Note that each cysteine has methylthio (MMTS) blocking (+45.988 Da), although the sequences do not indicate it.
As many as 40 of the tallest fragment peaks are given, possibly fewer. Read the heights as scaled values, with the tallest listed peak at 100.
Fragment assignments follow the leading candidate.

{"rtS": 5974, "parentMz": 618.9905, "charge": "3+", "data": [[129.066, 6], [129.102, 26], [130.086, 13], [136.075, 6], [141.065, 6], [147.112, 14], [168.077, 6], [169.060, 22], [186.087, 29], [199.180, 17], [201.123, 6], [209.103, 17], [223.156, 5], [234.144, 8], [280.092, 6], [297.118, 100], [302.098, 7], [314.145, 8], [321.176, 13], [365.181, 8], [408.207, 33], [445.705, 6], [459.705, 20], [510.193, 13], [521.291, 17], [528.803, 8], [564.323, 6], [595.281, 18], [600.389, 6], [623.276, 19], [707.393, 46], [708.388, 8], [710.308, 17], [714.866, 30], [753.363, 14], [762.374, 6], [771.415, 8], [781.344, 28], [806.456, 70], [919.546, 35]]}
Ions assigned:
129.102  y1-H2O
130.086  y1-NH3
147.112  y1
168.077  b2-H2O
169.060  b2-NH3
186.087  b2
201.123  int IS
209.103  int AH
234.144  y2
297.118  b3-NH3
302.098  int GED
314.145  b3
321.176  y3
408.207  y4
459.705  b9-H2O 2+
521.291  y5
528.803  y10 2+
564.323  y11 2+
595.281  b6-H2O
707.393  y7
710.308  b7-H2O
714.866  y14 2+
771.415  y15 2+
781.344  b8-H2O
806.456  y8
919.546  y9
Candidate: QGQLGEDAHIVSVISSSK
Confidence: firm, 99%
Modified residues: none | Elemental formula: C78H131N23O29 | Calculated mass: 1853.9483 Da | Cleavages seen: 13 of 17 | Protein match: Phosphoribosylglycinamide formyltransferase (ADE8, P04161) | Protein positions: 24-41 | Protein's organism: Saccharomyces cerevisiae | Measured neutral mass: 1853.950 Da

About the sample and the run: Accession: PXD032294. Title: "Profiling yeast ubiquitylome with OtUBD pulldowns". The sample analysed here came from Saccharomyces cerevisiae. Conditions of this sample: material: whole cell lysate, affinity pulldown eluate; medium: YPD; time: mid-exponential phase. Digested with trypsin. The peptides were measured on Q Exactive.